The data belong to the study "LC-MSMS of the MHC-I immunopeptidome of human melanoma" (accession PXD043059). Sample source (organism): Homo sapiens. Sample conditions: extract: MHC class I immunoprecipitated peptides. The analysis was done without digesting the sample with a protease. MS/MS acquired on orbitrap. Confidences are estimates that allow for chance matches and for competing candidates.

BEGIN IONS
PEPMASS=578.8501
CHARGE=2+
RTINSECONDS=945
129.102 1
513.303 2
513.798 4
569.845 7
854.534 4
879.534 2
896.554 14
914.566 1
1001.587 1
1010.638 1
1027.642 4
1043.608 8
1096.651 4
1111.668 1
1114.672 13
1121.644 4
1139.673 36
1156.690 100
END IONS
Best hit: EAKRRVREL (very likely, 90%)
Modified residues: none; Calculated mass: 1155.6836 Da; Precursor error: +1.7 ppm; Share of listed intensity explained: 62%; Bonds covered: 3 of 8; Source protein: NADH dehydrogenase [ubiquinone] 1 alpha subcomplex subunit 6 (NDUFA6, P56556); Location: 27-35; Species: Homo sapiens; Precursor neutral mass: 1155.686 Da
Assigned peaks:
b8(2+): 513.303
prec-18(2+): 569.845
b7-17: 879.534
b7: 896.554
y8-17: 1010.638
y8: 1027.642
prec: 1156.690